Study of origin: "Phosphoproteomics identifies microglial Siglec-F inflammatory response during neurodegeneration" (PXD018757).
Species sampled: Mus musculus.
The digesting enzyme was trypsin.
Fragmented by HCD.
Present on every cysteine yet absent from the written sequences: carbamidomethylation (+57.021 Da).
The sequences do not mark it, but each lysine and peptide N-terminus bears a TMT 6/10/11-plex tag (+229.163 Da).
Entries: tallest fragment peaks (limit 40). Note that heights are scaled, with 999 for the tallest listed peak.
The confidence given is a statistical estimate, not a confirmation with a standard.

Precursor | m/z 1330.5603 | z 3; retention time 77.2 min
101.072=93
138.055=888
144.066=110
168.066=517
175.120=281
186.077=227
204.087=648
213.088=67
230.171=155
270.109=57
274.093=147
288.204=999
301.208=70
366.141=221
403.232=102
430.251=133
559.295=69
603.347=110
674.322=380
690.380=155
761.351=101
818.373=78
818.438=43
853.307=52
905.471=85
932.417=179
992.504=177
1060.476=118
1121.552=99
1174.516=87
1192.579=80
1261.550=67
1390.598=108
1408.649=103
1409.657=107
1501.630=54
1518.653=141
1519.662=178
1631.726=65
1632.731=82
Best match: AEEDSGNQNSEQIPDGGGGGGGGS[+79.9663]DSEAESSQSSLDLR
Confidence: high, 85%
Runners-up: AEEDSGNQNSEQIPDGGGGGGGGSDS[+79.9663]EAESSQSSLDLR (very low, 10%)
The doubt is over which residue is modified.
Mods: phosphorylation on S24
Chemical formula: C149[13C]4H243N47[15N]O75P
Mass error: +1.8 ppm
Cleavages seen: 24 of 37
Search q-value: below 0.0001
Protein: E3 ubiquitin-protein ligase HECW1 (Hecw1, Q8K4P8)
Residues: 894-931
Protein's organism: Mus musculus
Order not fixed by the main ion series: P14-D25, S26-E27, S34-L35
Peak labels (first sequence):
101.072=93 <imm Q>
138.055=888 <?>
144.066=110 <?>
168.066=517 <?>
175.120=281 <y1>
186.077=227 <?>
204.087=648 <?>
213.088=67 <internal-PD>
230.171=155 <tag ion>
270.109=57 <internal-PDG>
274.093=147 <?>
288.204=999 <y2>
301.208=70 <b1>
366.141=221 <?>
403.232=102 <y3>
430.251=133 <b2>
559.295=69 <b3>
603.347=110 <y5>
674.322=380 <b4>
690.380=155 <y6>
761.351=101 <b5>
818.373=78 <b6>
818.438=43 <y7>
853.307=52 <?>
905.471=85 <y8>
932.417=179 <b7>
992.504=177 <y9>
1060.476=118 <b8>
1121.552=99 <y10>
1174.516=87 <b9>
1192.579=80 <y11>
1261.550=67 <b10>
1390.598=108 <b11>
1408.649=103 <y13>
1409.657=107 <y13 isotope>
1501.630=54 <b12-NH3>
1518.653=141 <b12>
1519.662=178 <b12 isotope>
1631.726=65 <b13>
1632.731=82 <b13 isotope>